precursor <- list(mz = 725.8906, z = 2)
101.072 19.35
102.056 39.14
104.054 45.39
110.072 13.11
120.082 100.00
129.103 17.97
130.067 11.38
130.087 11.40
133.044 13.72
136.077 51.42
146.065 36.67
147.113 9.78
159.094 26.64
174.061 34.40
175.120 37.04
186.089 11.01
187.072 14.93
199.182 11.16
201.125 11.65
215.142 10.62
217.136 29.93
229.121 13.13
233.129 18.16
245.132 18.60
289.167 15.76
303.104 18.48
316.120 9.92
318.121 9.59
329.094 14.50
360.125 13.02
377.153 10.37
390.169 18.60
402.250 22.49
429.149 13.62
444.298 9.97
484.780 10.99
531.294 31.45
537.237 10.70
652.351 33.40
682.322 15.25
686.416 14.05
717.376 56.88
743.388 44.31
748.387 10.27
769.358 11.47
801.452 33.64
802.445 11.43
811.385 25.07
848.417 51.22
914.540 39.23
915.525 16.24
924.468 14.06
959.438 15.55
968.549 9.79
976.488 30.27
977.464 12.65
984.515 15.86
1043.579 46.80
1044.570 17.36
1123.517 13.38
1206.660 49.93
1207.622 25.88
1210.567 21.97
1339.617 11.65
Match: FPYEIDEILGVR 0.99
Modified residues: none
Calculated monoisotopic mass: 1449.7504 Da
Explained intensity: 40%
Cleavages seen: 8 of 11
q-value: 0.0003
Ions assigned:
175.12,y1
444.30,y4
686.42,y6
801.45,y7
914.54,y8
1043.58,y9
1206.66,y10
652.35,y11++
245.13,b2
537.24,b4
217.14,a2
717.38,p-NH3++
390.17,int. PYE
102.06,immonium E
120.08,immonium F
136.08,immonium Y

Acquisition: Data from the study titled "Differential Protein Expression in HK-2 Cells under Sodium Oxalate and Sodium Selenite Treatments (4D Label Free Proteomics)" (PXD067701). Sample source (organism): Homo sapiens. Sample conditions: strain: HK-2; material: cells. The protein sample was treated with trypsin for digestion. The mass spectrometer used was Q Exactive, with HCD as the fragmentation method.